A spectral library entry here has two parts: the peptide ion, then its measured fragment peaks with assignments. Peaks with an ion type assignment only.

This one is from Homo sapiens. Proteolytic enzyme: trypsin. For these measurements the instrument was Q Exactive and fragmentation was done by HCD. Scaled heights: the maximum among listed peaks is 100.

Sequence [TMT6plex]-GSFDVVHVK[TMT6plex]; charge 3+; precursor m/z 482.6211
120.081 5 imm F
209.140 9 internal VH-CO
230.170 23 cleaved tag
237.134 8 internal VH
287.191 2 b1
306.705 16 y3^2+
336.203 2 internal VVH
359.248 1 y1-NH3
374.224 5 b2
376.276 51 y1
475.344 46 y2
493.296 2 a3
521.292 7 b3
612.403 18 y3
636.319 100 b4
707.395 5 a5
735.388 27 b5
806.460 3 a6
834.456 11 b6
Posterior probability: 99%

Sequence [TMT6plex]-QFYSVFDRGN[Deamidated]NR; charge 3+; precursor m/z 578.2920
120.081 35 imm F
136.076 25 imm Y
158.092 8 y1-NH3
175.119 33 y1
230.170 52 cleaved tag
272.135 33 y2-NH3
289.162 100 y2
309.159 15 y5^2+
329.157 9 internal DRG
330.234 8 a1
358.229 29 b1
444.183 5 y4-NH3
461.210 9 y4
477.302 3 a2
505.294 25 b2
668.362 13 b3
715.308 3 y6-NH3
722.856 16 b10^2+
727.399 3 a4
737.383 6 b4-H2O
755.391 23 b4
854.461 5 b5
862.379 5 y7-NH3
1116.554 5 b7
Posterior probability: 99%

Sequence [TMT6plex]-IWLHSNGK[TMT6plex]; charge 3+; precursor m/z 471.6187
159.092 10 imm W
225.098 7 internal HS
230.170 96 cleaved tag
315.259 24 a1
343.254 73 b1
376.275 20 y1
377.214 7 y5-H2O^2+
390.242 2 b4^2+
433.297 33 y2
433.756 6 b5^2+
465.614 7 precursor-H2O^3+
501.338 13 a2
529.333 100 b2
547.339 29 y3
614.423 15 a3
616.361 3 y4-H2O
617.349 3 y4-NH3
634.372 55 y4
642.417 58 b3
753.415 2 y5-H2O
771.428 6 y5
Posterior probability: 99%

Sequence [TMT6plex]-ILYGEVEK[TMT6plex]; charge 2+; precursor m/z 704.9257
136.076 7 imm Y
230.170 100 cleaved tag
286.140 1 internal GEV
315.259 31 a1
343.254 48 b1
376.276 32 y1
428.342 2 a2
456.338 34 b2
505.318 15 y2
591.409 3 a3
604.387 18 y3
619.401 8 b3
676.428 2 b4
695.920 2 precursor-H2O^2+
733.428 3 y4
777.473 3 a5
790.449 19 y5
805.467 20 b5
904.537 10 b6
953.515 17 y6
1033.573 7 b7
1066.598 18 y7
Posterior probability: 99%

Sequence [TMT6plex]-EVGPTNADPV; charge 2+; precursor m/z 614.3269
181.097 2 internal PT-H2O
185.092 3 internal DP-CO
186.087 2 internal NA
199.108 2 internal PT
213.087 2 internal DP
215.139 100 y2
230.170 66 cleaved tag
330.166 2 y3
331.218 12 a1
359.213 45 b1
430.286 10 a2
458.281 28 b2
499.219 2 internal PTNAD
515.303 40 b3
685.411 14 a5
695.392 2 b5-H2O
713.405 5 b5
827.445 13 b6
870.487 2 a7
898.481 3 b7
1013.510 23 b8
Posterior probability: 99%